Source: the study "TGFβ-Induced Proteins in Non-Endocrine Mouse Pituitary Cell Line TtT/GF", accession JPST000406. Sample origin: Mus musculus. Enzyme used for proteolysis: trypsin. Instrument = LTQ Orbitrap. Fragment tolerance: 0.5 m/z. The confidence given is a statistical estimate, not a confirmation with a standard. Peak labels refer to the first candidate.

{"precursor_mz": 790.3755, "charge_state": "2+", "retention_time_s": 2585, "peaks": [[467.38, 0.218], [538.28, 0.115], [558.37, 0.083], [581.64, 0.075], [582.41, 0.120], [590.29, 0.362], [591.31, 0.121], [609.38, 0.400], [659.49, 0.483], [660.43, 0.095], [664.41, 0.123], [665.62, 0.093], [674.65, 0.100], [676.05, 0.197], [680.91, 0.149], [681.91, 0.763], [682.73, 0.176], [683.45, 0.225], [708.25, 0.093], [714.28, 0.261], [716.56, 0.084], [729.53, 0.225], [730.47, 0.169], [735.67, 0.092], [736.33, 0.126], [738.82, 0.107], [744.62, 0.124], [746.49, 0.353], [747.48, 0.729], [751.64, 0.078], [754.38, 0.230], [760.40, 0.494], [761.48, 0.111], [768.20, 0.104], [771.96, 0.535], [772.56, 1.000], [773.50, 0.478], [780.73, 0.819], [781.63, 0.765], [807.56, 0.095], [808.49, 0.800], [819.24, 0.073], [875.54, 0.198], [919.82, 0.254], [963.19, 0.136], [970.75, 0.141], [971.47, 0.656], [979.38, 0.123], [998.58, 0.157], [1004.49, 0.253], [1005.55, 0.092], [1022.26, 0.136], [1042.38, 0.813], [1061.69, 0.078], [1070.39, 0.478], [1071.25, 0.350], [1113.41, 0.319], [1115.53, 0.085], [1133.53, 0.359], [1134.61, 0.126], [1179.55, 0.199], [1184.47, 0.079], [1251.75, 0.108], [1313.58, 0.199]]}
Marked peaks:
467.38 → y4
582.41 → y5
808.49 → y7
971.47 → y8
1042.38 → y9
1179.55 → y10
590.29 → y10 2+
683.45 → y11 2+
538.28 → b4
609.38 → b5
772.56 → b6
998.58 → b8
1113.41 → b9
1184.47 → b10
1313.58 → b11
754.38 → b6-H2O
773.50 → b6 13C
Top hit: LTWHAYPEDAENK[Label:13C(6)]
Estimated confidence: confident, 99%
PTMs: a heavy SILAC label on K13
Chemical formula: C65[13C]6H100N18O23
Mass error: -2.9 ppm
Explained intensity: 37%
Backbone bonds with an ion: 9 of 12
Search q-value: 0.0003
Source protein: Chromobox protein homolog 5 (Cbx5, Q61686)
Position in protein: 172-184
Protein's organism: Mus musculus
Precursor neutral mass: 1578.736 Da
Residues the ladder does not order: L1-T2, P7-E8, N12-K13